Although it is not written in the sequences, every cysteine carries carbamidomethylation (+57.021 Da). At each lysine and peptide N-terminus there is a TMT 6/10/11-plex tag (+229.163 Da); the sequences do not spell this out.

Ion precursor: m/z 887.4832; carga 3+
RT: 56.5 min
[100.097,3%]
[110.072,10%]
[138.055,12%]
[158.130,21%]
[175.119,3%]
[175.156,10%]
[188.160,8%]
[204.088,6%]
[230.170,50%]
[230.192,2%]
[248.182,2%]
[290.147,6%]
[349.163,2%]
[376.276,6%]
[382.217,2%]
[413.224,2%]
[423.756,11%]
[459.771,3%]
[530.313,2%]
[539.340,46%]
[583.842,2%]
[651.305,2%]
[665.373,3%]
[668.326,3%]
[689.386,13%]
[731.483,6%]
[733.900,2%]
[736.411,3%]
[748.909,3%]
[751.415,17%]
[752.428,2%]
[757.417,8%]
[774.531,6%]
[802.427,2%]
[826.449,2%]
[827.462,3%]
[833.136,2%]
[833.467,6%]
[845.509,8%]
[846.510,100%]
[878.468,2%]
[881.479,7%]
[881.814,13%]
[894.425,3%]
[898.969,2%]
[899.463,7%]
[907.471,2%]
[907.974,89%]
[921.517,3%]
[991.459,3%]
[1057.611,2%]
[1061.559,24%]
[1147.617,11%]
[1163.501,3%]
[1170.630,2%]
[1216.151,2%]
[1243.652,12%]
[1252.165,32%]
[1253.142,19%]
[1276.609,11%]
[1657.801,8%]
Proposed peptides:
1) SGKDPNHYRPEGLPDKY - confident
Modifications: only the fixed ones; Elemental formula: C111[13C]12H189N28[15N]3O34; Error: -1.8 ppm; Bond coverage: 9 of 16; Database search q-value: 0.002; Protein: Serum amyloid A protein (SAA, Q1T772); Location: 113-129; Species: Felis catus; Neutral mass: 2659.428 Da
Annotation: 539.340: y2; 751.415: y4; 921.517: y6; 1147.617: y8; 733.900: y10(2+); 802.427: y11(2+); 907.974: y13(2+); 731.483: b3; 846.510: b4; 423.756: b4(2+); 1057.611: b6; 757.417: b9(2+); 898.969: b12(2+); 1061.559: b15(2+); 899.463: y13-NH3(2+); 748.909: b9-NH3(2+); 881.479: prec-H2O(3+); 881.814: prec-NH3(3+); 349.163: internal PNH; 530.313: internal GKD; 668.326: internal PNHYR; 110.072: Imm-H; 230.170: tag ion

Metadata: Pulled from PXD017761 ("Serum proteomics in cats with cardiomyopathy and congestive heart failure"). Material from Felis catus was analysed. Experimental condition: material: serum. Protease for the digest: trypsin. What were the spectra measured on? Q Exactive.